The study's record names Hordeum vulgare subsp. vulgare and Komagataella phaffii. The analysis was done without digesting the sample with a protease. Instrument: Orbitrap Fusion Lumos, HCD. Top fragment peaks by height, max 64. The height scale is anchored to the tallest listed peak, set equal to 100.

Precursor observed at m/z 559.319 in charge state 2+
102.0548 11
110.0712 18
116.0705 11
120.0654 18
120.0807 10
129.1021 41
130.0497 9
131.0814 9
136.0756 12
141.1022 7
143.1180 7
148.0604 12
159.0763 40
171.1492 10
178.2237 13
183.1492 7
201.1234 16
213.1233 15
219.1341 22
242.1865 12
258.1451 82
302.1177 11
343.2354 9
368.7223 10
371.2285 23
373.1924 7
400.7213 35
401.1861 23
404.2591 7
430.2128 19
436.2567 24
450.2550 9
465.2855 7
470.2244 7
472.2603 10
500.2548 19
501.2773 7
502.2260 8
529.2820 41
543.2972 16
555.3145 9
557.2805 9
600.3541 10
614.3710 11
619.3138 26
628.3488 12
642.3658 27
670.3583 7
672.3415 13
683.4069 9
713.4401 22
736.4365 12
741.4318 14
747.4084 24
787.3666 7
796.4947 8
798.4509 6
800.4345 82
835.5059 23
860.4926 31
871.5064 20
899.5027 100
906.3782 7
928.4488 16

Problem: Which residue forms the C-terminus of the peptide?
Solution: It is threonine (T).

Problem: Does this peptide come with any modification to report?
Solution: Yes, this peptide carries oxidation on M8.

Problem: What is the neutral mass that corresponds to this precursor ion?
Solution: 1116.623 Da, found by subtracting 1.00728 from the m/z and multiplying the difference by 2.

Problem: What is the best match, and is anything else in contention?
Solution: TGVIKPGM(ox)VVT
Reliability: 0.95

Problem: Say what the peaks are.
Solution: 120.07 y1 | 219.13 y2 | 619.31 y6 | 747.41 y7 | 860.49 y8 | 159.08 b2 | 258.15 b3 | 371.23 b4 | 800.43 b8 | 400.72 b8^2 | 899.50 b9 | 450.26 b9^2 | 102.05 y1-H2O | 201.12 y2-H2O | 555.31 y6-CH4SO | 683.41 y7-CH4SO | 796.49 y8-CH4SO | 736.44 b8-CH4SO | 835.51 b9-CH4SO | 131.08 a2 | 343.24 a4 | 871.51 a9 | 242.19 int IK | 302.12 int PGM(ox) | 401.19 int PGM(ox)V | 430.21 int KPGM(ox) | 500.25 int PGM(ox)VV

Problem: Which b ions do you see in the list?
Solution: b2, b3, b4, b8 and b9.

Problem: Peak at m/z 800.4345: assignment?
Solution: The ion b8 gives the peak at m/z 800.4345; it corresponds to the first 8 residues (TGVIKPGM), charge 1+.